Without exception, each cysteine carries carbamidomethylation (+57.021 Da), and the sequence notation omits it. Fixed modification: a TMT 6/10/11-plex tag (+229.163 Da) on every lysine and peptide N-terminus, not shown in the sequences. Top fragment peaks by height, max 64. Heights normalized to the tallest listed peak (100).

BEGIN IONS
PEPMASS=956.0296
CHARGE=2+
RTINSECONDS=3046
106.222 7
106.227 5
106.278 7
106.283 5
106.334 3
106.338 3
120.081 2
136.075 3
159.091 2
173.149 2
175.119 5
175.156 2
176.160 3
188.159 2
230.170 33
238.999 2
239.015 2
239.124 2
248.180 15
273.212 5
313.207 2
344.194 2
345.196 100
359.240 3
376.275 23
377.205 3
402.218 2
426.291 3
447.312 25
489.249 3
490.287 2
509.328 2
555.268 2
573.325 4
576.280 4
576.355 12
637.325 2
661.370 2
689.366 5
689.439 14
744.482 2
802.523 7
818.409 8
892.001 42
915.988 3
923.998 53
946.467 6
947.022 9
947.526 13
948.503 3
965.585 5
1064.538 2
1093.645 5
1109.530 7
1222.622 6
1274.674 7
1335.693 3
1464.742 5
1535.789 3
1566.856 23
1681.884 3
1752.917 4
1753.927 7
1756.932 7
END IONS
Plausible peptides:
- N[+0.9840]GSSIEQYILEAK	0.99
Modifications: deamidation on N1; Bonds covered: 12 of 12; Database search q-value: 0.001; From protein: HlyC/CorC family transporter (DQK91_20820, A0A6P1ZA33); Residues: 21-33; Observed mass: 1910.045 Da; Residues the ladder does not order: none
Fragment assignments: 376.275 y1 +K, 447.312 y2 +A, 576.355 y3 +E, 689.439 y4 +L, 802.523 y5 +I, 965.585 y6 +Y, 1093.645 y7 +Q, 1566.856 y12, 345.196 b1 +N[+0.9840], 402.218 b2 +G, 489.249 b3 +S, 576.280 b4 +S, 689.366 b5 +I, 818.409 b6 +E, 946.467 b7 +Q, 1109.530 b8 +Y, 1222.622 b9 +I, 1335.693 b10 +L, 1464.742 b11 +E, 1535.789 b12 +A, 661.370 a5, 947.022 prec-18^2, 136.075 imm. Y, 230.170 intact tag, 947.526 prec-18^2 iso1

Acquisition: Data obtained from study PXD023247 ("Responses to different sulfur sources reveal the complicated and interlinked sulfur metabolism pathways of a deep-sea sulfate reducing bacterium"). The sample analysed here came from Oceanidesulfovibrio marinus. Sample details: run type: fraction series; strain: CS1; material: cells. The digestion used trypsin. These are HCD spectra acquired on Q Exactive Plus.